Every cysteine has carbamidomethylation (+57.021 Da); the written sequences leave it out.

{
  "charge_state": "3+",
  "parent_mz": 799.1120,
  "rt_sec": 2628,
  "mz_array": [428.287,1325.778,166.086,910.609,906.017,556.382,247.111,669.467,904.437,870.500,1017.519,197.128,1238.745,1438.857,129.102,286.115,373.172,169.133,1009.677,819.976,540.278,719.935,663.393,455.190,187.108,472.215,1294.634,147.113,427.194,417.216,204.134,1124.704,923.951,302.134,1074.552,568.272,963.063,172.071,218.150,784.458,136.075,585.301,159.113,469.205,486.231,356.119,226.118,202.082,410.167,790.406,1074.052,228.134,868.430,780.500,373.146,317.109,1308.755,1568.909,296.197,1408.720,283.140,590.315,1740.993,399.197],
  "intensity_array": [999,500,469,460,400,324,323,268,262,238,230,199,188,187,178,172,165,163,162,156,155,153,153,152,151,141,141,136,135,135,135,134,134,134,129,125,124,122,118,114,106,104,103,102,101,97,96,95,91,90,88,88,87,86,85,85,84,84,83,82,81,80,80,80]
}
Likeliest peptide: VSNGNIATAEISNDVLQLKPLAK
Match confidence: 99%
Chemical formula: C104H179N29O35; Monoisotopic mass: 2394.3118 Da; Explained intensity: 63%; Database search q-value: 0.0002; Measured neutral mass: 2394.314 Da; Residues the ladder does not order: V1-S2, N3-N5, L16-Q17, P20-L21
What each peak is: y1 (147.113) | y2 (218.150) | y4 (428.287) | y5 (556.382) | y6 (669.467) | y8 (910.609) | y9 (1009.677) | y10 (1124.704) | y11 (1238.745) | y12 (1325.778) | y12 2+ (663.393) | y13 (1438.857) | y13 2+ (719.935) | y14 2+ (784.458) | y15 2+ (819.976) | y16 2+ (870.500) | y17 2+ (906.017) | b2 (187.108) | b5 (472.215) | b6 (585.301) | y1-H2O (129.102) | y7-NH3 (780.500) | y12-NH3 (1308.755) | b3-H2O (283.140) | b5-NH3 (455.190) | b6-NH3 (568.272) | a2 (159.113) | int(NG) (172.071) | int(SN) (202.082) | int(NI) (228.134) | int(NGN) (286.115) | int(TAE) (302.134) | int(SND) (317.109) | int(SNGN) (373.146) | int(ATAE) (373.172) | int(NGNI) (399.197)

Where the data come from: The sample was taken from Prevotella intermedia ATCC 25611 = DSM 20706. The sample: strain: ATCC 25611. Peptides were generated by digestion with trypsin. Instrument of acquisition: Orbitrap Fusion Lumos.